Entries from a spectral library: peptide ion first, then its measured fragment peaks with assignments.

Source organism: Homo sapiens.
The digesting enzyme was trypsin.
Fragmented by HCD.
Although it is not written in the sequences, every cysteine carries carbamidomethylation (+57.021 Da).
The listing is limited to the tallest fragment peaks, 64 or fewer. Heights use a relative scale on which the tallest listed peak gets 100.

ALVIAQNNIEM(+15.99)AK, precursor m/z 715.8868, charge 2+
120.08 : 43
129.10 : 9 y1-H2O
147.11 : 8 y1
157.13 : 19 a2
171.08 : 10
175.12 : 17
185.13 : 64 b2
185.16 : 15
189.09 : 13
206.11 : 9
213.16 : 10
219.15 : 84
230.09 : 14
235.14 : 9
239.17 : 12
245.13 : 8
247.14 : 74
249.12 : 14
262.15 : 13
263.14 : 11
284.20 : 80 b3
330.18 : 9
333.19 : 14
348.19 : 25
355.23 : 11
365.19 : 13 y3
369.29 : 7 a4
397.28 : 14 b4
404.23 : 20
417.22 : 13
475.26 : 10
494.23 : 14 y4
517.75 : 9 y9++
532.28 : 19
574.29 : 7 y10++
589.30 : 27 y5-H2O
601.31 : 11
646.33 : 100
698.31 : 7
701.33 : 7
707.35 : 13
721.35 : 7 y6
729.35 : 7
730.35 : 10
747.37 : 97
773.35 : 7
835.40 : 27 y7
900.44 : 7
900.95 : 15
946.43 : 13 y8-NH3
963.45 : 31 y8
970.49 : 15 y9-CH4SO
971.48 : 8
979.42 : 12
1034.49 : 66 y9
1036.48 : 9
1066.45 : 9
1121.53 : 7
1123.51 : 11
1147.58 : 32 y10
1151.51 : 12
1167.50 : 14
1168.49 : 7
1185.52 : 11
Posterior probability: 99%

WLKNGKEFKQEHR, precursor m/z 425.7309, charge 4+
129.10 : 43
130.07 : 9
132.08 : 31
142.12 : 6
144.08 : 3
158.06 : 21
159.09 : 41 imm(W)
170.06 : 53
173.08 : 17
175.12 : 29 y1
187.14 : 15
191.03 : 4
197.13 : 7
200.14 : 4
209.04 : 12
215.14 : 13
235.06 : 92
242.19 : 5
243.15 : 19 b6+++
249.01 : 3
252.17 : 6
253.02 : 4
255.15 : 17
257.17 : 16
267.02 : 5
271.14 : 4
272.18 : 24 a2
276.14 : 3 y4-H2O++
276.17 : 4
276.63 : 5 y4-NH3++
277.09 : 9
280.17 : 8
283.14 : 6
297.05 : 100
300.17 : 7 b2
312.18 : 33 y2
319.17 : 6
326.17 : 3
343.10 : 5
387.12 : 70
405.13 : 48
407.08 : 4
416.70 : 3
422.73 : 11 y6++
428.26 : 4 b3
441.22 : 19 y3
467.92 : 3
478.24 : 8 y7-H2O++
487.25 : 5 y7++
505.28 : 6 y12+++
505.61 : 7 y12+++ 13C
507.24 : 20
541.35 : 4
551.27 : 3 y4-H2O
552.25 : 4 y4-NH3
569.28 : 26 y4
579.80 : 5 y9++
618.26 : 3
628.32 : 4 y10-NH3++
636.28 : 41
636.83 : 18 y10++
704.38 : 4
737.33 : 12
747.31 : 4
Posterior probability: 99%

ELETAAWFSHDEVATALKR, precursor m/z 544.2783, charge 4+
110.07 : 11 imm(H)
112.79 : 9
120.08 : 43 imm(F)
122.08 : 51
129.07 : 10
129.10 : 10
136.08 : 34
141.07 : 10
145.10 : 37 int(TA-CO)
159.09 : 43 imm(W)
167.08 : 9
173.09 : 35 int(TA)
175.12 : 43 y1
187.09 : 13
191.12 : 39
197.13 : 100
213.09 : 30
215.14 : 64 a2
219.11 : 13
225.10 : 22 int(SH)
225.12 : 42 b2-H2O
227.10 : 25
238.12 : 10
243.13 : 9 b2
248.16 : 12
253.09 : 10 int(HD)
258.12 : 14 int(AW)
284.01 : 11
284.12 : 9
294.69 : 11 y5++
303.21 : 23 y2
354.17 : 9 b3-H2O
355.16 : 11
356.15 : 31
416.30 : 29 y3
428.01 : 9
437.20 : 34
454.98 : 8
455.21 : 10 b4-H2O
487.33 : 42 y4
508.24 : 10
508.92 : 9
514.93 : 23
570.31 : 39 y10++
588.38 : 64 y5
605.32 : 22 y11-NH3++
613.83 : 45 y11++
659.42 : 75 y6
678.86 : 9 y12-NH3++
687.36 : 64 y12++
694.38 : 25
717.42 : 23
738.32 : 13
758.49 : 24 y7
780.40 : 24 y13++
780.91 : 22
781.41 : 51
815.92 : 11 y14++
816.43 : 39
851.94 : 11
852.44 : 12
873.35 : 9
887.53 : 13 y8
1002.56 : 43 y9
Posterior probability: 99%